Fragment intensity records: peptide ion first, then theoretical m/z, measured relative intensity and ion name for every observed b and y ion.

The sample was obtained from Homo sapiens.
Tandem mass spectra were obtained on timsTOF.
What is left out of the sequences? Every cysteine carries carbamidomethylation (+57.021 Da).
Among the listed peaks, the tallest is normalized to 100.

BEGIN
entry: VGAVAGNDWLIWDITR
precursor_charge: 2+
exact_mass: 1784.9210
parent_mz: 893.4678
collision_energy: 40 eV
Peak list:
228.1343 : 18 b3+ / 276.1666 : 8 y2+
327.2027 : 40 b4+ / 389.2507 : 26 y3+
398.2398 : 26 b5+ / 455.2613 : 9 b6+
504.2776 : 70 y4+ / 569.3042 : 24 b7+
684.3311 : 57 b8+ / 690.3569 : 100 y5+
803.4410 : 84 y6+ / 870.4105 : 13 b9+
916.5251 : 67 y7+ / 983.4945 : 24 b10+
1096.5786 : 29 b11+ / 1102.6044 : 17 y8+
1217.6313 : 22 y9+ / 1282.6578 : 9 b12+
1331.6743 : 8 y10+ / 1388.6957 : 23 y11+
1397.6848 : 6 b13+ / 1459.7328 : 14 y12+
1510.7689 : 6 b14+ / 1611.8165 : 4 b15+
END

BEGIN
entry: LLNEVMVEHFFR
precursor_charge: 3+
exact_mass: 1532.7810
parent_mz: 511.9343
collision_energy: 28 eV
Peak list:
227.1754 : 57 b2+ / 303.6610 : 75 y4++
322.1874 : 52 y2+ / 341.2183 : 100 b3+
417.7165 : 86 y6++ / 469.2558 : 61 y3+
470.2609 : 59 b4+ / 483.2367 : 69 y7++
532.7709 : 55 y8++ / 533.2735 : 43 b9++
569.3293 : 34 b5+ / 597.2922 : 89 y9++
606.3147 : 32 y4+ / 654.3137 : 59 y10++
710.8557 : 45 y11++ / 735.3573 : 33 y5+
834.4257 : 96 y6+ / 965.4662 : 58 y7+
1064.5345 : 37 y8+ / 1065.5398 : 15 b9+
1193.5771 : 15 y9+
END

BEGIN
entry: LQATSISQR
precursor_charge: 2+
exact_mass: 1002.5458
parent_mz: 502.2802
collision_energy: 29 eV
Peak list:
242.1499 : 22 b2+ / 303.1775 : 13 y2+
313.1870 : 41 b3+ / 390.2096 : 20 y3+
414.2347 : 12 b4+ / 501.2668 : 10 b5+
503.2936 : 13 y4+ / 590.3256 : 28 y5+
614.3508 : 15 b6+ / 691.3734 : 63 y6+
701.3828 : 7 b7+ / 762.4105 : 100 y7+
829.4414 : 12 b8+ / 890.4690 : 22 y8+
END

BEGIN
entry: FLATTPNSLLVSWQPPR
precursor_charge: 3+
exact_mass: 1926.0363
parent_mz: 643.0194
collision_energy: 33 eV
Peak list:
261.1598 : 23 b2+ / 332.1969 : 42 b3+
369.2245 : 40 y3+ / 385.7008 : 79 y6++
497.2831 : 25 y4+ / 534.2922 : 55 b5+
631.3450 : 59 b6+ / 648.8566 : 85 y11++
683.3624 : 69 y5+ / 697.3830 : 100 y12++
745.3879 : 29 b7+ / 747.9068 : 41 y13++
770.3944 : 95 y6+ / 798.4307 : 60 y14++
832.4199 : 43 b8+ / 833.9492 : 58 y15++
869.4628 : 57 y7+ / 945.5040 : 37 b9+
982.5469 : 61 y8+ / 1058.5880 : 28 b10+
1095.6310 : 15 y9+ / 1182.6630 : 53 y10+
1296.7059 : 26 y11+
END

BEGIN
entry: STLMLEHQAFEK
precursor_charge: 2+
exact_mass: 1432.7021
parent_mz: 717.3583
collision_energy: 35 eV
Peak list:
276.1554 : 84 y2+ / 302.1711 : 55 b3+
423.2238 : 74 y3+ / 433.2115 : 65 b4+
494.2609 : 100 y4+ / 546.2956 : 68 b5+
622.3195 : 71 y5+ / 675.3382 : 74 b6+
759.3784 : 86 y6+ / 812.3971 : 45 b7+
888.4210 : 34 y7+ / 940.4557 : 74 b8+
1001.5051 : 45 y8+ / 1011.4928 : 67 b9+
1132.5455 : 65 y9+ / 1158.5612 : 71 b10+
1245.6296 : 28 y10+ / 1287.6038 : 40 b11+
END

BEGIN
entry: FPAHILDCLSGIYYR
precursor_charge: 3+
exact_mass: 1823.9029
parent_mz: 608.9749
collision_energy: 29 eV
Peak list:
316.1656 : 53 b3+ / 338.1823 : 29 y2+
379.6952 : 100 y6++ / 453.2245 : 30 b4+
477.7287 : 47 b8++ / 501.2456 : 55 y3+
566.3085 : 68 b5+ / 577.7868 : 68 b10++
614.3297 : 33 y4+ / 671.3511 : 40 y5+
679.3926 : 12 b6+ / 758.3832 : 66 y6+
790.8981 : 64 y13++ / 794.4196 : 22 b7+
839.4245 : 53 y14++ / 871.4672 : 26 y7+
954.4502 : 30 b8+ / 1031.4979 : 27 y8+
1067.5343 : 20 b9+ / 1211.5878 : 59 b11+
END

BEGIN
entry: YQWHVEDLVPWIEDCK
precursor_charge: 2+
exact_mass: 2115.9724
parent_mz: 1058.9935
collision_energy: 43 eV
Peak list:
422.1704 : 100 y3+ / 551.2130 : 74 y4+
615.2674 : 93 b4+ / 714.3358 : 86 b5+
947.4291 : 71 y7+ / 1046.4976 : 34 y8+
1170.5579 : 96 b9+
END

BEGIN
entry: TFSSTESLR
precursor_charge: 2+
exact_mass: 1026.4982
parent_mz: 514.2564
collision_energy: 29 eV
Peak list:
249.1234 : 14 b2+ / 336.1554 : 26 b3+
375.2350 : 23 y3+ / 423.1874 : 14 b4+
504.2776 : 19 y4+ / 605.3253 : 26 y5+
692.3574 : 48 y6+ / 779.3893 : 100 y7+
926.4578 : 23 y8+
END

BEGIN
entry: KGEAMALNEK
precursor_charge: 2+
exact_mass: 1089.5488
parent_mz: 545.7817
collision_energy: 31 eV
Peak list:
315.1663 : 39 b3+ / 386.2034 : 39 b4+
390.1983 : 49 y3+ / 503.2824 : 56 y4+
574.3195 : 29 y5+ / 588.2810 : 41 b6+
701.3651 : 88 b7+ / 705.3600 : 19 y6+
776.3971 : 60 y7+ / 815.4080 : 52 b8+
905.4397 : 40 y8+ / 944.4506 : 23 b9+
962.4612 : 100 y9+
END

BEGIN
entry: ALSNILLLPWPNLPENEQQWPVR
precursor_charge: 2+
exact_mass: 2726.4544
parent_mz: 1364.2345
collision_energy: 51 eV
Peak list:
371.2401 : 40 y3+ / 386.2034 : 85 b4+
499.2875 : 43 b5+ / 557.3195 : 60 y4+
612.3715 : 63 b6+ / 685.3780 : 45 y5+
725.4556 : 100 b7+ / 838.5397 : 40 b8+
1121.6718 : 45 b10+ / 1282.6174 : 57 y10+
END

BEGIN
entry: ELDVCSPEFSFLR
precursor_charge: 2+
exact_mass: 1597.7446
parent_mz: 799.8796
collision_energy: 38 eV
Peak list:
358.1609 : 65 b3+ / 435.2714 : 33 y3+
457.2293 : 90 b4+ / 522.3035 : 68 y4+
669.3719 : 56 y5+ / 704.2920 : 69 b6+
895.4672 : 64 y7+ / 982.4993 : 100 y8+
1142.5299 : 40 y9+ / 1241.5983 : 47 y10+
1356.6252 : 39 y11+ / 1469.7094 : 54 y12+
END